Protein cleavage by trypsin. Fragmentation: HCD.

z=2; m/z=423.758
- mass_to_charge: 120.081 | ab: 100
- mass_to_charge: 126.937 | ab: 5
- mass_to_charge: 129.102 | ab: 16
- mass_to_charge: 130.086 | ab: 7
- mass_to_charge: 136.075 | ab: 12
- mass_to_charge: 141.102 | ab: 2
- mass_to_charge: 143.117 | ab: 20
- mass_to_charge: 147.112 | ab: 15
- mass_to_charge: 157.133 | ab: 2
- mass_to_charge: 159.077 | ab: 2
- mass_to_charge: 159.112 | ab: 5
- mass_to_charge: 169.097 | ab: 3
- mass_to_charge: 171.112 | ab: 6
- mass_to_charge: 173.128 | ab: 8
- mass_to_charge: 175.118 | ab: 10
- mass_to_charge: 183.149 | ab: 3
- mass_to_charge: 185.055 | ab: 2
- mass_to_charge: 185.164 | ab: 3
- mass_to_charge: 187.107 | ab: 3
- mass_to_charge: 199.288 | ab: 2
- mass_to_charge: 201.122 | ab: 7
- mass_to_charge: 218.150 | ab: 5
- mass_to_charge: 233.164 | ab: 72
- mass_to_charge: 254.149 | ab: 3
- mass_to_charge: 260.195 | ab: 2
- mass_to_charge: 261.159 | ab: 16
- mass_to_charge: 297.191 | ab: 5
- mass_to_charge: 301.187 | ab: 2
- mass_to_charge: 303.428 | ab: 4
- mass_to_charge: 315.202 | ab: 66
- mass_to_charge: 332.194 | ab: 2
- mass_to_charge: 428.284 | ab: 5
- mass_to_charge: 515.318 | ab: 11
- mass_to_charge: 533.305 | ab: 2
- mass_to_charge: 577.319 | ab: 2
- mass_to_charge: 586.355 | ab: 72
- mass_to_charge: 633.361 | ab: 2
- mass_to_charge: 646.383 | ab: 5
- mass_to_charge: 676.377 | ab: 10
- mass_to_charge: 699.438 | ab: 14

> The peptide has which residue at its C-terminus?
Lysine (K).

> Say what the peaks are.
* 120.081 = imm F
* 129.102 = y_1-H2O
* 130.086 = y_1-NH3
* 141.102 = PA-CO internal
* 147.112 = y_1
* 159.077 = AS internal
* 169.097 = PA internal
* 201.122 = y_2-NH3
* 218.150 = y_2
* 233.164 = a_2
* 261.159 = b_2
* 297.191 = y_3-H2O
* 315.202 = y_3
* 332.194 = b_3
* 428.284 = y_4
* 515.318 = y_5
* 586.355 = y_6
* 699.438 = y_7

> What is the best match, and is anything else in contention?
FLASLPAK
Confidence: high

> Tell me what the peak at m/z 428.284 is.
m/z 428.284 represents y_4, namely the last 4 residues (LPAK), charge 1+.

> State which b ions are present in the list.
b2 and b3.

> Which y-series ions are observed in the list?
y1, y2, y3, y4, y5, y6 and y7.